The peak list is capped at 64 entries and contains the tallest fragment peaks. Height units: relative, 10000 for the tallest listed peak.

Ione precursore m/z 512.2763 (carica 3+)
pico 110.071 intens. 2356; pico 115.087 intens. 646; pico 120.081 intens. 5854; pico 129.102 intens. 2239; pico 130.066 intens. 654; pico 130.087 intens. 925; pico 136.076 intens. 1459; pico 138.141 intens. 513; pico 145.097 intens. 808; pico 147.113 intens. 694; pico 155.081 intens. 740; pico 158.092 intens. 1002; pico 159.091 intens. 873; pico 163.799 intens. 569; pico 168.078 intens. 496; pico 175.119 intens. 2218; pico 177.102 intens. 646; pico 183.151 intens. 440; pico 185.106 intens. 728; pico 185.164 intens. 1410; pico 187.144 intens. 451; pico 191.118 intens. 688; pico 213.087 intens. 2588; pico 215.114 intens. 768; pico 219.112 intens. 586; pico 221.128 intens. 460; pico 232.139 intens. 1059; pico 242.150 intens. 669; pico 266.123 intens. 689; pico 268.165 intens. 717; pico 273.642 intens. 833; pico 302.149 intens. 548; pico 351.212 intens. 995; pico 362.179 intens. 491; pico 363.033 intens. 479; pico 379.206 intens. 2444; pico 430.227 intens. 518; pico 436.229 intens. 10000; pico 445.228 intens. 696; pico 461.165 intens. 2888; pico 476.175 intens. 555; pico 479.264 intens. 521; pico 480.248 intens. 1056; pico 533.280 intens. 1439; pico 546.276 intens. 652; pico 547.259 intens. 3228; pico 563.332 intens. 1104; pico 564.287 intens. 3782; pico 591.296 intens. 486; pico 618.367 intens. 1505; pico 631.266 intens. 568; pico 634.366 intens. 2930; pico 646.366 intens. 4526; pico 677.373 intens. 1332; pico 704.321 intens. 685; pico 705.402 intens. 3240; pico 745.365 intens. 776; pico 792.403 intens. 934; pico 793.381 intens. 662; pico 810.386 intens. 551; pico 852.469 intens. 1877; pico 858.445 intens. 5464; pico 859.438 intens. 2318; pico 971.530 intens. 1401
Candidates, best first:
#1 IGAHPGLPDLQGFGR [99%]
PTMs: none
Formula: C69H107N21O19
Calculated monoisotopic mass: 1533.8052 Da
Mass error: +1.2 ppm
Bond coverage: 10 of 14
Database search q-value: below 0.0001
Peak annotations: {"immonium H": 110.071, "immonium F": 120.081, "internal-PG": 155.081, "y1-NH3": 158.092, "y1": 175.119, "internal-PD": 213.087, "y2-NH3": 215.114, "y2": 232.139, "b3": 242.150, "internal-GAH": 266.123, "internal-PGL": 268.165, "a4": 351.212, "y3-NH3": 362.179, "b4": 379.206, "y4": 436.229, "y8^2": 445.228, "internal-PGLPD": 480.248, "b6": 533.280, "y5-NH3": 547.259, "y5": 564.287, "a7": 618.367, "b7": 646.366, "y6": 677.373, "y7": 792.403, "b9": 858.445, "b10": 971.530}

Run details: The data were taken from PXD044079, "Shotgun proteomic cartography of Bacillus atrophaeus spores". Derived from Bacillus atrophaeus ATCC 9372. Sample details: strain: ATCC 9372; material: spores; extract: SDS-PAGE single band, trypsin digest. Cleavage enzyme: trypsin. Spectra from Q Exactive HF.